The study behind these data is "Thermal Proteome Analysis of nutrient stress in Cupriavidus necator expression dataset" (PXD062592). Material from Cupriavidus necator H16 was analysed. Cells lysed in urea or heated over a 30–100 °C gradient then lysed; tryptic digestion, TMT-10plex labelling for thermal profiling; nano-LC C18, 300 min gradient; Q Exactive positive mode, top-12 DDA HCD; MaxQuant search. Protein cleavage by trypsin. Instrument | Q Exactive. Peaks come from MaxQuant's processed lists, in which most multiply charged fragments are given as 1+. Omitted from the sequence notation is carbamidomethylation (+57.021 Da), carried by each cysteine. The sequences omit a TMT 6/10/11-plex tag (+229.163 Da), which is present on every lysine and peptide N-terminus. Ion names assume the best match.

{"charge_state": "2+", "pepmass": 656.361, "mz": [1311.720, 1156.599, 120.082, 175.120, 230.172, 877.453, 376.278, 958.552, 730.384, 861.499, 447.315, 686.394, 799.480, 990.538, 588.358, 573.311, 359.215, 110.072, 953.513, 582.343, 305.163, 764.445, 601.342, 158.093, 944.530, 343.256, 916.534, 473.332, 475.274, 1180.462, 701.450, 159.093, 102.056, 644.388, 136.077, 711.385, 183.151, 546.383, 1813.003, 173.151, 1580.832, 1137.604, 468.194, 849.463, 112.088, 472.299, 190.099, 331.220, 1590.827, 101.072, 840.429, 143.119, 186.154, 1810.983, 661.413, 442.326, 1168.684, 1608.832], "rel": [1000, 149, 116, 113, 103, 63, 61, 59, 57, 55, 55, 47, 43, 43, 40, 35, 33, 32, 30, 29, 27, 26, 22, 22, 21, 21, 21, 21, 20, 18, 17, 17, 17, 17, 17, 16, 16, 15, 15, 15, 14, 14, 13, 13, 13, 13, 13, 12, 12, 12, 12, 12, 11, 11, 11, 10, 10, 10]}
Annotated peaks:
- 175.12: y1 +R
- 582.34: y4 +FLF
- 711.39: y5 +E
- 840.43: y6 +E
- 953.51: y7 +I
- 359.22: b1 +E
- 472.30: b2 +I
- 601.34: b3 +E
- 730.38: b4 +E
- 877.45: b5 +F
- 990.54: b6 +L
- 1137.60: b7 +F
- 158.09: y1-NH3
- 305.16: y2-NH3
- 331.22: a1
- 849.46: a5
- 1311.72: precursor
- 102.06: immonium E
- 112.09: immonium R-NH3
- 120.08: immonium F
- 230.17: whole tag
Likeliest peptide: EIEEFLFR, probability 0.99
Chemical formula: C59[13C]4H95N12[15N]O17 | Calculated mass: 1310.7073 Da | Order not fixed by the main ion series: none